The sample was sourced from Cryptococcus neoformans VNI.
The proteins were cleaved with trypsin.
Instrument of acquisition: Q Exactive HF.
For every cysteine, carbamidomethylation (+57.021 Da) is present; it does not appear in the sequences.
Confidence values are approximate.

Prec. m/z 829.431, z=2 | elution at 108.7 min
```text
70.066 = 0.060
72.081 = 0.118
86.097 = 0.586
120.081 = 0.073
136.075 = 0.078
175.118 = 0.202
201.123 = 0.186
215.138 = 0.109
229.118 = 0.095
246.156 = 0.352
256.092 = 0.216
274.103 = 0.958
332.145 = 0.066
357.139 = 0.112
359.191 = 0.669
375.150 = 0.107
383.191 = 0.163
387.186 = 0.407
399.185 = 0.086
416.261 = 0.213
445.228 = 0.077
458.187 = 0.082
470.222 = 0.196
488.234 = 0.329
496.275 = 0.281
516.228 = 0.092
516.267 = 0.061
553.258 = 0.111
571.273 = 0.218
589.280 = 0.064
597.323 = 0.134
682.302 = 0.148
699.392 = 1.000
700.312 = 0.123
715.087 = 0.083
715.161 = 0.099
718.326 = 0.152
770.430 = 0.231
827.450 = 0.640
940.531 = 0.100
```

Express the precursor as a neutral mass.
That works out to 1656.847 Da: (m/z − 1.00728) × 2.

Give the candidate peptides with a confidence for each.
ASDITTELGAPWGLAR (0.99)

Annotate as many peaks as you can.
699.392 → y6
274.103 → b3
359.191 → a4
827.450 → y8
86.097 → L/I immonium
387.186 → b4
246.156 → y2
488.234 → b5
770.430 → y7
571.273 → b6-H2O
256.092 → b3-H2O
416.261 → y4
175.118 → y1
470.222 → b5-H2O
201.123 → int. DI-CO
718.326 → b7
700.312 → b7-H2O
215.138 → int. IT
940.531 → y9
229.118 → int. DI
445.228 → int. ITTE
332.145 → int. TTE
589.280 → b6
70.066 → P immonium

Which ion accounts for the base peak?
For m/z 699.392, the assignment is y6: the last 6 residues (PWGLAR), charge 1+.

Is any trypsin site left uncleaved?
No, none.

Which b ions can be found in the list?
b3, b4, b5, b6 and b7.